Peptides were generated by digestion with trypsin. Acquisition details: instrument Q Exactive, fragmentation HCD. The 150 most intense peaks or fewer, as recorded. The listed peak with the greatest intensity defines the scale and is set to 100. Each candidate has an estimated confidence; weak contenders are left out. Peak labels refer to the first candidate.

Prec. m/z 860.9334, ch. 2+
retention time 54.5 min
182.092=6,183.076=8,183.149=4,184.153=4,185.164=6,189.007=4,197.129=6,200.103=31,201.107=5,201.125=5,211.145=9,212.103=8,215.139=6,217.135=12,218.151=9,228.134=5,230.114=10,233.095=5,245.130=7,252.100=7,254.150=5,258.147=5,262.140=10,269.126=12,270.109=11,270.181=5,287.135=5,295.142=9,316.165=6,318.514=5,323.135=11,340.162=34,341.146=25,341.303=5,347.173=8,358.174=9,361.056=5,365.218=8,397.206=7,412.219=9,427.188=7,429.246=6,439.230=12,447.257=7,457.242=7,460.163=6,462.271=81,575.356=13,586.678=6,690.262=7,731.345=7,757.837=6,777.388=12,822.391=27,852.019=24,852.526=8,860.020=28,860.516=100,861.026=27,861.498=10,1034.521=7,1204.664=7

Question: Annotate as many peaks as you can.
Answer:
* 182.09 = b2-H2O
* 183.08 = b2-NH3
* 183.15 = internal-LP-CO
* 200.10 = b2
* 201.11 = b2 M+1
* 201.13 = y2-NH3
* 211.15 = internal-LP
* 212.10 = internal-TQ-H2O
* 217.14 = internal-PF-CO
* 218.15 = y2
* 230.11 = internal-TQ
* 233.10 = internal-MT
* 245.13 = internal-PF
* 258.15 = internal-SAV
* 269.13 = b3-H2O
* 270.11 = b3-NH3
* 270.18 = internal-AVV
* 287.14 = b3
* 316.17 = internal-PFA
* 340.16 = b4-H2O
* 341.15 = b4-NH3
* 358.17 = b4
* 365.22 = y3
* 429.25 = a5
* 439.23 = b5-H2O
* 457.24 = b5
* 462.27 = y4
* 575.36 = y5
* 1034.52 = y9

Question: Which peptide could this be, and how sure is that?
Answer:
1) QASAVVMTQDDLPFAK: very strong, 99%

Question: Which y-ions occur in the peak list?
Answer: y2, y3, y4, y5 and y9.

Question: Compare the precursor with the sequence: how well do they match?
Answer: m/z calculated: 860.9324. Resulting error: +1.2 ppm.